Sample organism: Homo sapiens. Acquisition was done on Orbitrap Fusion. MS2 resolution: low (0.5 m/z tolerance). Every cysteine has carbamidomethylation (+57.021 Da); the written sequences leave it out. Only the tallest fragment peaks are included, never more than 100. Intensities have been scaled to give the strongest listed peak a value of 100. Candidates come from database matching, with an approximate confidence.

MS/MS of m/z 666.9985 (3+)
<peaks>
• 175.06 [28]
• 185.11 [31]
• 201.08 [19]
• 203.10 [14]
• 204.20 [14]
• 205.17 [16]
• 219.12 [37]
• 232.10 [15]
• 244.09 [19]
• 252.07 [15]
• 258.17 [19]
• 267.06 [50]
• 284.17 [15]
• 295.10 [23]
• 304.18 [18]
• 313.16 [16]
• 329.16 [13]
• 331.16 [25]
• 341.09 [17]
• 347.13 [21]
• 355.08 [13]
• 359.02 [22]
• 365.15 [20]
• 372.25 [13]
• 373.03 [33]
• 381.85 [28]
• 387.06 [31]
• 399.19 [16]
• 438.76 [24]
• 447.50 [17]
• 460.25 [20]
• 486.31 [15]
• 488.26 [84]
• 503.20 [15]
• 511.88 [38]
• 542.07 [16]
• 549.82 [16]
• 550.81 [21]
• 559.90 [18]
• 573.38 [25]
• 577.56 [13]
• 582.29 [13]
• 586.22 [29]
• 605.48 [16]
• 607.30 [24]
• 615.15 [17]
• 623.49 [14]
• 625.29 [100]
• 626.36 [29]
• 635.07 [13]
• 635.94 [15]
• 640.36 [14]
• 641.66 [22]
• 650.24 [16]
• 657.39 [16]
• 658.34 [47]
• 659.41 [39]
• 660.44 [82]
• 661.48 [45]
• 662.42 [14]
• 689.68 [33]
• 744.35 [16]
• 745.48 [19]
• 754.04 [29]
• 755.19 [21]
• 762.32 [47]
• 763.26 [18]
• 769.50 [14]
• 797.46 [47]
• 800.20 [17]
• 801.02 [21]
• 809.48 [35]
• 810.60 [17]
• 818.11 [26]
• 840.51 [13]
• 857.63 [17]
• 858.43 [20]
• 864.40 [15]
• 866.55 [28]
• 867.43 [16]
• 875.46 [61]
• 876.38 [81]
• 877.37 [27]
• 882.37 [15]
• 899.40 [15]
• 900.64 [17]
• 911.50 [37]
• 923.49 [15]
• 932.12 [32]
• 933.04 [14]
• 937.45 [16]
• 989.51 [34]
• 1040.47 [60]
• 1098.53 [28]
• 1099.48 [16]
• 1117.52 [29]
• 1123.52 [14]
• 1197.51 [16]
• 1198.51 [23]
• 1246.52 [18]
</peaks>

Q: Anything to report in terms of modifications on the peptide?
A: Affirmative: a heavy SILAC label on K1 and a heavy SILAC label on R16.

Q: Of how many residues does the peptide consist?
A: 16 residues long.

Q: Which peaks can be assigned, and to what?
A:
185.11	y1
313.16	y5++
347.13	b3-H2O
365.15	b3
381.85	y6++
387.06	y3
488.26	y4
607.30	y5-H2O
625.29	y5
626.36	y5 isotope
689.68	y11++
744.35	y6-H2O
754.04	y12++
762.32	y6
763.26	y6 isotope
818.11	y13++
857.63	b14++
858.43	y7-H2O
864.40	b7-H2O
875.46	y14++
876.38	y7
877.37	y7 isotope
882.37	b7
932.12	y15++
989.51	y8
1117.52	y9
1123.52	b9
1246.52	y10

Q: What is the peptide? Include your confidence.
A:
* K[+8.0142]LDQEMEQLNHHTTTR[+10.0083] (confidence 0.99)

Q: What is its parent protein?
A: DNA repair protein RAD50 (RAD50, Q92878), residues 520 to 535.

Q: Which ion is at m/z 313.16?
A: You are looking at y5++ at m/z 313.16, which corresponds to the last 5 residues (HTTTR), charge 2+.

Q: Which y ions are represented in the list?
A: y1, y3, y4, y5, y6, y7, y8, y9, y10, y11, y12, y13, y14 and y15.

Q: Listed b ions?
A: b3, b7, b9 and b14.